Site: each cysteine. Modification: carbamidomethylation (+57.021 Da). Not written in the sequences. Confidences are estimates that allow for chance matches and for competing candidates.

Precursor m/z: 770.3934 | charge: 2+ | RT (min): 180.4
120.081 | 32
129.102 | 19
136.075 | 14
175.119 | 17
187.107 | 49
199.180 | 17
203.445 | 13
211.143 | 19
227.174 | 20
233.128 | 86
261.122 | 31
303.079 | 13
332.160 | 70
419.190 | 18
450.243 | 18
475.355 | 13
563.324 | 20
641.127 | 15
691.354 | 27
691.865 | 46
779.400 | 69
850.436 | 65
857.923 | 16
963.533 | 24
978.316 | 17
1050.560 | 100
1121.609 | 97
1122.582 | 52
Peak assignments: y1 = 175.119 | y3 = 450.243 | y4 = 563.324 | y6 = 779.400 | y7 = 850.436 | y8 = 963.533 | y9 = 1050.560 | y10 = 1121.609 | y12++ = 691.354 | b4 = 419.190 | int(PY-CO) = 233.128 | int(PY) = 261.122 | int(APY) = 332.160 | immonium F = 120.081 | immonium Y = 136.075
Putative IDs:
#1 SAPYASLASELFQR, probability 0.99
Modifications: none | Formula: C69H106N18O22 | Residues whose order the peaks leave open: S1-A2, P3-Y4, S9-E10, F12-Q13

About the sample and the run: Material from Homo sapiens was analysed. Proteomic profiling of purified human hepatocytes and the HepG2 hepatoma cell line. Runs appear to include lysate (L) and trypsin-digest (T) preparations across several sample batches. Recorded for this sample: method: Q Exactive, LC-MS/MS. The peptide ions were fragmented by HCD.